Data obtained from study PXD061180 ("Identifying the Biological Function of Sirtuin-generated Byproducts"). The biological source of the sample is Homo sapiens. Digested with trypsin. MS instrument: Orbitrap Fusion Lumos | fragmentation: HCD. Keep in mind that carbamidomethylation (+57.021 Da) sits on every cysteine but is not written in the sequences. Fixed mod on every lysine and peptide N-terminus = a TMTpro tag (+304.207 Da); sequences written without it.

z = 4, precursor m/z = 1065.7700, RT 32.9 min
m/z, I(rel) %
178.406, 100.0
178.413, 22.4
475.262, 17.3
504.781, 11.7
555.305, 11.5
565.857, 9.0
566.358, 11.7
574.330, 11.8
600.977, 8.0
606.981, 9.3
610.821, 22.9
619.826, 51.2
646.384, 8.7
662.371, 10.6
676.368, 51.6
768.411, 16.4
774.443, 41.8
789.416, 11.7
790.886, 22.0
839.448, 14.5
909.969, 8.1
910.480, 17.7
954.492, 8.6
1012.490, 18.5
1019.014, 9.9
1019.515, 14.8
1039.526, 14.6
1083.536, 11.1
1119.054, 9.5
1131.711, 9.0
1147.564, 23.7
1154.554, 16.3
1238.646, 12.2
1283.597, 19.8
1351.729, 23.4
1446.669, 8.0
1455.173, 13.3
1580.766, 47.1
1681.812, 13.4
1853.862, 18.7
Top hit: QAAAQPHTEIPEGTTAEEAGIGDTPSLEDEAAGHVTQAR
Est. probability: 99%
Runners-up: none
PTMs: only the fixed ones | Elemental formula: C172[13C]7H284N50[15N]2O68 | Precursor error: -0.7 ppm | Explained intensity: 77% | Bonds covered: 23 of 38 | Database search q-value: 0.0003 | Protein match: Isoform Tau-C of Microtubule-associated protein tau (MAPT, P10636-5) | Order taken from the database: Q1-A4, P6-H7, P11-E12, G13-A16, G22-D23, P25-L27, G33-H34, T36-R39
Assignments: {"475.262": "y4", "574.330": "y5", "768.411": "y7", "839.448": "y8", "910.480": "y9", "1039.526": "y10", "1154.554": "y11", "1283.597": "y12", "1580.766": "y15", "790.886": "y15²⁺", "1681.812": "y16", "1853.862": "y18", "1012.490": "y20²⁺", "1455.173": "y29²⁺", "646.384": "b4", "774.443": "b5", "504.781": "b7²⁺", "555.305": "b8²⁺", "1238.646": "b9", "619.826": "b9²⁺", "1351.729": "b10", "676.368": "b10²⁺", "789.416": "b12²⁺", "954.492": "b16²⁺", "1019.014": "b17²⁺", "1083.536": "b18²⁺", "1119.054": "b19²⁺", "1147.564": "b20²⁺", "1446.669": "y29-NH3²⁺", "610.821": "b9-H2O²⁺", "909.969": "b15-H2O²⁺", "1019.515": "b17²⁺ iso1"}